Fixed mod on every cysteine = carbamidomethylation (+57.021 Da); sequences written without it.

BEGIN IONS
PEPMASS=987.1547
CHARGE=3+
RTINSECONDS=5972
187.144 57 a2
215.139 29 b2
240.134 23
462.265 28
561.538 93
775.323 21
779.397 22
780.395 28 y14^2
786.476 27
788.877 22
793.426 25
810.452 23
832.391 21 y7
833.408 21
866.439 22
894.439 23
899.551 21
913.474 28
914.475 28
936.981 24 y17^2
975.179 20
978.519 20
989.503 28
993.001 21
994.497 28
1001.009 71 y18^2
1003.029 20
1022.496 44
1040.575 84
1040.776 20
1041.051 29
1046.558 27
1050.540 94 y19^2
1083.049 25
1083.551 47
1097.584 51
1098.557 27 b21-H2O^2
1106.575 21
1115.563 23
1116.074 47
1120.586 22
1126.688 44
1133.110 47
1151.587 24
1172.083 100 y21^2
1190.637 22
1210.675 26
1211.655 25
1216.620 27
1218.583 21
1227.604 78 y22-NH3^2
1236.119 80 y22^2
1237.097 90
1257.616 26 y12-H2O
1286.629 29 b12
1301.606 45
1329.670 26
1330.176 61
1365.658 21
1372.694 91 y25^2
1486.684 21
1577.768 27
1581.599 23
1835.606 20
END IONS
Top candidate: TLSSVQNEVQEALQRASTALSNEQQAR at M+1
Conf.: 90%
Modified residues: none; Chemical formula: C120H204N40O47; Monoisotopic mass: 2957.4803 Da; Share of listed intensity explained: 32%; Backbone bonds with an ion: 9 of 26; Protein: Nucleoprotein TPR (TPR, P12270); Organism: Homo sapiens; Order not shown by the fragments: T1-L2, S3-V5, N7-E8, E11-A12, Q14-L20, S21-R27

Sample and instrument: organism=Homo sapiens. Sample conditions: strain: NB4; material: cells; medium: RPMI-1640; method: label-free nanoLC-MS/MS, Q Exactive, Top10 HCD. Digested with trypsin. Fragmentation technique: HCD.